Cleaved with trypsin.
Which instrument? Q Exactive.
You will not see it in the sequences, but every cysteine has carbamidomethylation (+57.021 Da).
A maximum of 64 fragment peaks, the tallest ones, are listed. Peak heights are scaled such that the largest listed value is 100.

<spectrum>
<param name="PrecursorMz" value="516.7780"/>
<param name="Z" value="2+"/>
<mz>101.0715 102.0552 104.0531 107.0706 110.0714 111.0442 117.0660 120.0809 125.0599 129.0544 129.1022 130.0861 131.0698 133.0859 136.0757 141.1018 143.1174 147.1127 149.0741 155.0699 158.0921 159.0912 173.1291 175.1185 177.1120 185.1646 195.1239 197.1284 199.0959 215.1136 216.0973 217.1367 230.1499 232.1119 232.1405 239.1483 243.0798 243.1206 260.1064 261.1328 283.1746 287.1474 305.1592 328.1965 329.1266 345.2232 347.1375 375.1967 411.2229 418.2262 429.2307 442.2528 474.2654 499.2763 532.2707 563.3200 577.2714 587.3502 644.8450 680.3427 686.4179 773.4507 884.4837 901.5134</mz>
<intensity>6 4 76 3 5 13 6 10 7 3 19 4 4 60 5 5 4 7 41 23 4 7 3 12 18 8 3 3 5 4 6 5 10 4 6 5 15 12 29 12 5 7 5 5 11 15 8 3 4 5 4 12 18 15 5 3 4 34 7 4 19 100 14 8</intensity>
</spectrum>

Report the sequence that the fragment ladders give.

For precursor m/z 516.7780 and charge 2+: neutral mass 1031.541 Da.

In the y series, reading runs from the C-terminus and begins at water plus a proton (19.018):
y1 175.1185: +156.1007 = R
y2 232.1405: +57.0220 = G
y3 345.2232: +113.0827 = L/I
y4 474.2654: +129.0422 = E
y5 587.3502: +113.0848 = L/I
y6 686.4179: +99.0677 = V
y7 773.4507: +87.0328 = S
y8 901.5134: +128.0627 = Q
The whole peptide (MH+) lies 131.04 above the last y ion, matching M

b series from the N-terminal end, starting value H+ (1.007):
b2 260.1064: +259.0991 = a gap that could be C(+57.02) + V, or M + Q
b3 347.1375: +87.0311 = S

The peptide that matches is MQSVIELGR, with a calculated mass of 1031.543 Da. The masses do not tell L from I, so that choice is not read from the ladders.

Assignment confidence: 99%
Fragment annotation: 101.0715: immonium Q | 102.0552: immonium E | 104.0531: immonium M | 158.0921: y1-NH3 | 175.1185: y1 | 215.1136: y2-NH3 | 216.0973: int. QS | 232.1119: a2 | 232.1405: y2 | 243.0798: b2-NH3 | 260.1064: b2 | 328.1965: y3-NH3 | 329.1266: b3-H2O | 345.2232: y3 | 347.1375: b3 | 429.2307: int. SVIE | 442.2528: y8-H2O^2+ | 474.2654: y4 | 587.3502: y5 | 686.4179: y6 | 773.4507: y7 | 884.4837: y8-NH3 | 901.5134: y8